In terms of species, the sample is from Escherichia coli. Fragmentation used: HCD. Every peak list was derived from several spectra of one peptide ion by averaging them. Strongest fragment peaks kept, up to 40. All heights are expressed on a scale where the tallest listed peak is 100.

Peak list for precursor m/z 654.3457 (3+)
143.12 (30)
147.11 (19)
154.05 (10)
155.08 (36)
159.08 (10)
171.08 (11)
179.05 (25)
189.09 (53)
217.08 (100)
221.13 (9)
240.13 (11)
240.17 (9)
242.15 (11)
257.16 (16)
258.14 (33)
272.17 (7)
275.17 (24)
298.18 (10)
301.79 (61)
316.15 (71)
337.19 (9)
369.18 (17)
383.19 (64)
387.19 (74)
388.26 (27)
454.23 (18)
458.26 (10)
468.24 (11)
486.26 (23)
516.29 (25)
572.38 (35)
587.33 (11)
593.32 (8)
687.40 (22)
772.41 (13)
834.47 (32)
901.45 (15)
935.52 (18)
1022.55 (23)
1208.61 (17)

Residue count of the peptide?
Length: 19 residues.

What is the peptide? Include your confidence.
1. SEVAVPGIDASTFDGI(me)IQK 99%

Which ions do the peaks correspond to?
y1 147.11
int. PG 155.08
int. AS 159.08
a2 189.09
b2 217.08
int. IQ 242.15
y2-H2O 257.16
y2-NH3 258.14
y2 275.17
b3 316.15
b4-H2O 369.18
int. PGID 383.19
b4 387.19
y3 388.26
int. PGIDA 454.23
a5 458.26
b5 486.26
y5 572.38
y6 687.40
y7 834.47
y8 935.52
y9 1022.55
y11 1208.61